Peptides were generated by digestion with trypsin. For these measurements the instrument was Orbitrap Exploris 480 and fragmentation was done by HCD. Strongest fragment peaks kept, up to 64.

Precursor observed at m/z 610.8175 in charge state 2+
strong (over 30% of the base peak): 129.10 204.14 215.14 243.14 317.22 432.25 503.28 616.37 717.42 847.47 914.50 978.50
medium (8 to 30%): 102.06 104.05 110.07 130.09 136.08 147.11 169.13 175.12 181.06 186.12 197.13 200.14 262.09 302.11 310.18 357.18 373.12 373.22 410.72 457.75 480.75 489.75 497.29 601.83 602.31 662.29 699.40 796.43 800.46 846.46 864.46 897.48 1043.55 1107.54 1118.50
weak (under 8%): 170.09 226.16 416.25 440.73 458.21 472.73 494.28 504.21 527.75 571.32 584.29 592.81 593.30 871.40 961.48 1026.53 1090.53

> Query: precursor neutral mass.
The expression (m/z − 1.00728) × 2 evaluates to 1219.620 Da.

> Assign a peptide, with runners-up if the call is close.
1. LENM[Oxidation]TLADLGK (confidence 0.99)

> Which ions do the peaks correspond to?
147.11	y1
204.14	y2
317.22	y3
432.25	y4
503.28	y5
616.37	y6
717.42	y7
864.46	y8
978.50	y9
489.75	y9^2
1107.54	y10
243.14	b2
357.18	b3
129.10	y1-H2O
130.09	y1-NH3
186.12	y2-H2O
699.40	y7-H2O
800.46	y8-CH4SO
914.50	y9-CH4SO
961.48	y9-NH3
480.75	y9-H2O^2
1043.55	y10-CH4SO
1090.53	y10-NH3
215.14	a2
602.31	parent-NH3^2
262.09	int. NM[Oxidation]
102.06	imm. E
104.05	imm. M

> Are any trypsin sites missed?
No missed sites.

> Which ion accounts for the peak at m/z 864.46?
m/z 864.46, ion y8, the last 8 residues (MTLADLGK), charge 1+.